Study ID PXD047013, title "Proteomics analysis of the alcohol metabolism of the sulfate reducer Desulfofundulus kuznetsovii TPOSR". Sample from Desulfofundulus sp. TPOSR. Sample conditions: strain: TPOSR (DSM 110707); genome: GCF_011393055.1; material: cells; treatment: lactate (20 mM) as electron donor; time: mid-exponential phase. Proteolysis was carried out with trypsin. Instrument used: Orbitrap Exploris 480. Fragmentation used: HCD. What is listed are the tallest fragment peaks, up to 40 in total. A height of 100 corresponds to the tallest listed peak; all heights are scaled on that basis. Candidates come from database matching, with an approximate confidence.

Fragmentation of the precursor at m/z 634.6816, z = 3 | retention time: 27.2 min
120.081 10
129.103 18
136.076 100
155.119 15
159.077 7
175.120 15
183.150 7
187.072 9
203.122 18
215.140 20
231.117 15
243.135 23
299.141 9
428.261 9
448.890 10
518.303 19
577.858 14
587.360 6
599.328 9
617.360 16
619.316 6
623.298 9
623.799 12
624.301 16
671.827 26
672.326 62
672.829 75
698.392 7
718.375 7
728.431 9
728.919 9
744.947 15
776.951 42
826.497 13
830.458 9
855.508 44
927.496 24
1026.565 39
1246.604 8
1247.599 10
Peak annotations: y(1) +R 175.120, y(7) 855.508, y(7) 2+ 428.261, y(13) 2+ 728.431, y(14) 2+ +P 776.951, y(14) 3+ 518.303, b(2) +DA 187.072, y(14)-CH4SO 2+ 744.947, a(2) 159.077, PLGLM[+15.9949]A internal 599.328, imm Y 136.076
Best match: DAYPLGLM[+15.9949]AVPEKQVVR (confidence 90%)
Bonds covered: 5 of 16 | From protein: Phenylacetate-coenzyme A ligase (SAMN02745219_00225, A0A1M6APC6) | Neutral mass: 1901.023 Da | Order taken from the database: D1-A2, L5-V10, P11-V16